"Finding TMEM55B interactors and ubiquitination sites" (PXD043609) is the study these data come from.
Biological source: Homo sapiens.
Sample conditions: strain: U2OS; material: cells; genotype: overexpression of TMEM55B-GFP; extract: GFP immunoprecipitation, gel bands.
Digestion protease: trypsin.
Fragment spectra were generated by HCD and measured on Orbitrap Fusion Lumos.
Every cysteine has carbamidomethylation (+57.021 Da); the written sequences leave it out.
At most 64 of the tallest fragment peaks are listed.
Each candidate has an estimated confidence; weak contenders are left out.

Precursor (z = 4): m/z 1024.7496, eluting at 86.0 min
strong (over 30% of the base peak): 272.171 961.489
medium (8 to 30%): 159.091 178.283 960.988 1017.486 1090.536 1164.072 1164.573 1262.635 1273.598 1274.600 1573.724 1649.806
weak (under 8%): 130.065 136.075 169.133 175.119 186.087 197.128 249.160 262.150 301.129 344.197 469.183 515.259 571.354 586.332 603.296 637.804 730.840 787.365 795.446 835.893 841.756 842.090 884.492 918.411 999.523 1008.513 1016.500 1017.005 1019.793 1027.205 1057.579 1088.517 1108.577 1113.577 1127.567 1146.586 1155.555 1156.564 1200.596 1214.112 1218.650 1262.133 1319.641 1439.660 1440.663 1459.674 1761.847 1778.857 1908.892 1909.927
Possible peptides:
#1 YINFEHNVAGQWNPVFMQPLPEEEIVIRDDQDPR (fairly confident, 90%)
Formula: C184H271N49O56S
Calculated mass: 4094.9585 Da
Mass error: +2.6 ppm
Backbone bonds with an ion: 14 of 33
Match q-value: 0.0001
From protein: Nuclear pore complex protein Nup160 (NUP160, Q12769)
Protein's organism: Homo sapiens
Peak labels:
  136.08 immonium Y
  159.09 immonium W
  169.13 int(PV-CO)
  175.12 y1
  186.09 int(GQ)
  197.13 int(PV)
  249.16 a2
  272.17 y2
  301.13 int(WN)
  344.20 int(PVF)
  515.26 y4
  603.30 int(PVFMQ)
  787.37 b13++
  835.89 b14++
  841.76 y21+++
  842.09 y21+++ 13C
  918.41 b7
  960.99 y16++
  961.49 y16++ 13C
  1016.50 y17-NH3++
  1017.01 y17-NH3++ 13C
  1017.49 b8
  1088.52 b9
  1090.54 y18++
  1113.58 y9
  1155.56 y19-NH3++
  1164.07 y19++
  1164.57 y19++ 13C
  1262.13 y21++
  1273.60 b11
  1274.60 b11 13C
  1459.67 b12
  1573.72 b13